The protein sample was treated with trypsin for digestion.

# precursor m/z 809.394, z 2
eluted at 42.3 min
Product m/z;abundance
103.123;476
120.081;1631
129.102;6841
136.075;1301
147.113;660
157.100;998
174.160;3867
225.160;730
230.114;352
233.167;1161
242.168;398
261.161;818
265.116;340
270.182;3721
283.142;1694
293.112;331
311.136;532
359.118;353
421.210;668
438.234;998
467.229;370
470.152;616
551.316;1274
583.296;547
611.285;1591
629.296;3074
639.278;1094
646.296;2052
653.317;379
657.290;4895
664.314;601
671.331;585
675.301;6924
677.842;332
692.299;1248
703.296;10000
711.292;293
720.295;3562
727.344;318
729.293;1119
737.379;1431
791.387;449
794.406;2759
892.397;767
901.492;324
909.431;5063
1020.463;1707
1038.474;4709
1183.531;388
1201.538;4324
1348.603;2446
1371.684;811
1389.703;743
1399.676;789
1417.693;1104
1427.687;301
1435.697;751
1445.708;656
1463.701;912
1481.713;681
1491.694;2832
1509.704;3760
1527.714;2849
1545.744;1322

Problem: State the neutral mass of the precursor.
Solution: The calculation (m/z − 1.00728) × 2 returns 1616.773 Da.

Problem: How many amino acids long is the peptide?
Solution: 14 amino acid residues.

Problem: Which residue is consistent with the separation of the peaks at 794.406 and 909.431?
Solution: The gap amounts to 115.025; the matching residue is asparagine (N) with deamidation at residue mass 115.027.

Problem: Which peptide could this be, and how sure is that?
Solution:
  GVIFYEN(deam)GGELQYK 99%

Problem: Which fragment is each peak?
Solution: y1 at 147.113, y3 at 438.234, y4 at 551.316, y6 at 737.379, y7 at 794.406, y8 at 909.431, y9 at 1038.474, y10 at 1201.538, y11 at 1348.603, b2 at 157.100, b3 at 270.182, y3-NH3 at 421.210, y8-NH3 at 892.397, y9-H2O at 1020.463, y10-H2O at 1183.531, a2 at 129.102, internal EN(deam)GG at 359.118, imm. F at 120.081, imm. Y at 136.075

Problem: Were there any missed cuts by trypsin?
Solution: None.

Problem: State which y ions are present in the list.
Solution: y1, y3, y4, y6, y7, y8, y9, y10 and y11.

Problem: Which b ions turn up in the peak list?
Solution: b2 and b3.

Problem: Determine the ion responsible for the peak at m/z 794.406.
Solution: That's y7 at m/z 794.406, in other words the last 7 residues (GGELQYK), charge 1+.